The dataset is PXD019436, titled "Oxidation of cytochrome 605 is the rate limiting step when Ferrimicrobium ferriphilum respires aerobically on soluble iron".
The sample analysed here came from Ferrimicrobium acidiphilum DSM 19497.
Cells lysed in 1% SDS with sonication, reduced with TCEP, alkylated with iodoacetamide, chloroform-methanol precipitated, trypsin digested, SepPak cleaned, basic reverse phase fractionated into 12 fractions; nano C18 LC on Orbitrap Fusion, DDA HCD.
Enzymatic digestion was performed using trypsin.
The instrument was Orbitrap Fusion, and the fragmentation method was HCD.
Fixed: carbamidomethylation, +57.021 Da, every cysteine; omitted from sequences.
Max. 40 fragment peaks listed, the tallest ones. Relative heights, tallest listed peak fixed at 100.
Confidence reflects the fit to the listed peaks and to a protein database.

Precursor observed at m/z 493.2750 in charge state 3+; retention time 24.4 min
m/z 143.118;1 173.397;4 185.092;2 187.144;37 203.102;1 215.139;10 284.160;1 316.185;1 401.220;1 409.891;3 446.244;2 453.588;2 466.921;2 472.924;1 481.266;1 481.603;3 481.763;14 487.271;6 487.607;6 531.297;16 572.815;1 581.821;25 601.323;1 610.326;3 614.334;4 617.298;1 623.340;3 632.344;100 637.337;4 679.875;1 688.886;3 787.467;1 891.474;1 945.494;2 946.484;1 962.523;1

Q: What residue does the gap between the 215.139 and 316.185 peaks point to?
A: The residue matching the gap of 101.046 is threonine (T), residue mass 101.048.

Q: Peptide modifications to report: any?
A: No modifications to list.

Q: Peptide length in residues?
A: Peptide length = 13 residues.

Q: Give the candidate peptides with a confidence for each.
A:
  TLTTVANSYVRPR, secure, 99%

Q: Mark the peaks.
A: 185.092 internal TT-H2O, 187.144 a(2), 203.102 internal TT, 215.139 b(2), 316.185 b(3), 446.244 y(7) 2+, 481.763 y(8) 2+, 487.271 prec-H2O 3+, 487.607 prec-H2O 3+ 13C, 531.297 y(9) 2+, 572.815 y(10)-H2O 2+, 581.821 y(10) 2+, 623.340 y(11)-H2O 2+, 632.344 y(11) 2+, 679.875 y(12)-H2O 2+, 688.886 y(12) 2+, 891.474 y(7), 945.494 y(8)-NH3, 962.523 y(8)

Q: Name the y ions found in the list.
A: y7, y8, y9, y10, y11 and y12.

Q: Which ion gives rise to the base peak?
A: m/z 632.344 = y(11) 2+; the last 11 residues (TTVANSYVRPR), charge 2+.

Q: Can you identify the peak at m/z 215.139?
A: The ion observed at m/z 215.139 is b(2). It represents the first 2 residues (TL), charge 1+.

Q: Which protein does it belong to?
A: Acetophenone carboxylase gamma subunit (apc3, A0A0D8FV97), residues 206 to 218.